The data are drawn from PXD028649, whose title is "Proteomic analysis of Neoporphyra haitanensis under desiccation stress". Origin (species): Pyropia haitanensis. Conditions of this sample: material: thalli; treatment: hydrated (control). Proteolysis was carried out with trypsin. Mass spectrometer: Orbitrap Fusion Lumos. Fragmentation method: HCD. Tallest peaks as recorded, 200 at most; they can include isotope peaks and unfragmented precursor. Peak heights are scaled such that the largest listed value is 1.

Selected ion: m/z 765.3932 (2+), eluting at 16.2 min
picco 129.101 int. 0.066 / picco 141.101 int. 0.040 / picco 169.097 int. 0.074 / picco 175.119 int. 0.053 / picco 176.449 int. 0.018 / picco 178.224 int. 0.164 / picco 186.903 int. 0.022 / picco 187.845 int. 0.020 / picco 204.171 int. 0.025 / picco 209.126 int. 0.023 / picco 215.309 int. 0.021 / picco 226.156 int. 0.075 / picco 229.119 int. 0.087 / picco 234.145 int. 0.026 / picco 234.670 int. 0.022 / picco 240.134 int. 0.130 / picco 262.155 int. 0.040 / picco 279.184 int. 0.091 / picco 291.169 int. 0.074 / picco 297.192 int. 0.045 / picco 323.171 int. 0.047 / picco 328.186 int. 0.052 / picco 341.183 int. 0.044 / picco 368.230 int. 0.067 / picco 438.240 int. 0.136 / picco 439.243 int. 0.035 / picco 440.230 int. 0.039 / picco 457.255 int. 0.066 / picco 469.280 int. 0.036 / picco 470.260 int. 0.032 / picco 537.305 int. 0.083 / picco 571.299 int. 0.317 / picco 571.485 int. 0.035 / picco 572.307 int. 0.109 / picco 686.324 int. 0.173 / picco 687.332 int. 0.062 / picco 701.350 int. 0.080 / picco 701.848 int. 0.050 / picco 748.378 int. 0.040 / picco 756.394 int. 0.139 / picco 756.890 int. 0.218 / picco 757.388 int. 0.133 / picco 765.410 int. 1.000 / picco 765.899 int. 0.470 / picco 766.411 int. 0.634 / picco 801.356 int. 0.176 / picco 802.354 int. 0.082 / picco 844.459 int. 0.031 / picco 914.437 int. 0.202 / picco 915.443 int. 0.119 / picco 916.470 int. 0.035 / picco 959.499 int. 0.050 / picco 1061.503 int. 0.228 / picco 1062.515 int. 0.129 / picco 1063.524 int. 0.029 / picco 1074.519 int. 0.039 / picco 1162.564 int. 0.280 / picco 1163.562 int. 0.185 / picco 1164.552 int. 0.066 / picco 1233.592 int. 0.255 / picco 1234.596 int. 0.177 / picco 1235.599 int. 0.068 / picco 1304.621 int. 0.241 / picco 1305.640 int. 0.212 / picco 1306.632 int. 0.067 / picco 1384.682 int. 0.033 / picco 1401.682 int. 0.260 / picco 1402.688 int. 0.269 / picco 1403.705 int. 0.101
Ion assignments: 175.119 (y1) | 457.255 (y4) | 571.299 (y5) | 686.324 (y6) | 801.356 (y7) | 914.437 (y8) | 1061.503 (y9) | 1162.564 (y10) | 1233.592 (y11) | 1304.621 (y12) | 1401.682 (y13) | 701.350 (y13^2) | 226.156 (b2) | 297.192 (b3) | 368.230 (b4) | 469.280 (b5) | 844.459 (b8) | 959.499 (b9) | 439.243 (y4-H2O) | 440.230 (y4-NH3) | 209.126 (b2-NH3) | 279.184 (b3-H2O) | 756.394 (precursor-H2O^2) | 141.101 (internal PA-CO) | 169.097 (internal PA) | 229.119 (internal ID) | 240.134 (internal PAA) | 341.183 (internal PAAT) | 572.307 (y5 isotope) | 687.332 (y6 isotope) | 701.848 (y13^2 isotope) | 756.890 (precursor-H2O^2 isotope) | 757.388 (precursor-H2O^2 2nd isotope) | 802.354 (y7 isotope) | 915.443 (y8 isotope) | 1062.515 (y9 isotope) | 1063.524 (y9 2nd isotope) | 1163.562 (y10 isotope) | 1234.596 (y11 isotope) | 1235.599 (y11 2nd isotope) | 1402.688 (y13 isotope)
Rank 1: KPAATFIDDNPNAR
ID confidence: almost certain, 99%
Mods: none
Molecular formula: C66H104N20O22
Calculated mass: 1528.7634 Da
Intensity explained: 58%
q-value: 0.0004
Source protein: Uncharacterized protein (I4F81_011650, A0ACC3CGW6)
Precursor neutral mass: 1528.772 Da
Order not fixed by the main ion series: P11-A13